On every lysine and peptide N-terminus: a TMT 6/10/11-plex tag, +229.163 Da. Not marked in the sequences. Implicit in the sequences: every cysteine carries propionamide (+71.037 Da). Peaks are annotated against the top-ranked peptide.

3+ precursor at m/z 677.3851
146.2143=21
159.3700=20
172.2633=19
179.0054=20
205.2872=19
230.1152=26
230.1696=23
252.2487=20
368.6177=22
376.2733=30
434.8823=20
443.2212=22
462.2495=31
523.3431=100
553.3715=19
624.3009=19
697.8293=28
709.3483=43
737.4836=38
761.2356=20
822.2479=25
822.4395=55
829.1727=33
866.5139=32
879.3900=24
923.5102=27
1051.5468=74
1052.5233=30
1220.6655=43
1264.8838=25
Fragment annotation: 523.34 is y(2) | 1051.55 is b(7) | 822.44 is b(5) | 709.35 is b(4) | 737.48 is y(4) | 866.51 is y(5) | 376.27 is y(1) | 230.12 is internal TQ | 230.17 is tag ion
ID: FCTGLTQIETLFK - very high
PTMs: only the fixed ones
Calculated monoisotopic mass: 2029.1324 Da
Intensity explained: 45%
Protein match: Creatine kinase B-type (Ckb, Q04447)
Residues whose order the peaks leave open: F1-G4, T6-Q7, T10-L11

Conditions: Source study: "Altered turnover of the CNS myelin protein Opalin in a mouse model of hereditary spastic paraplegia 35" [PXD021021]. The sample was sourced from Mus musculus. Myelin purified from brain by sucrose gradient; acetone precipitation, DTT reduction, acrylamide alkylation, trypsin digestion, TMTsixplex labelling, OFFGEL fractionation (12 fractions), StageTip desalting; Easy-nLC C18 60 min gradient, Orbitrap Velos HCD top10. Recorded for this sample: material: brain myelin; mixed conditions: wild type and FA2H knockout at 6, 13 and 17 months. Peptides were generated by digestion with trypsin. The instrument was LTQ Orbitrap Velos. Where isotope peaks gave a fragment's charge, it was converted to its singly charged m/z.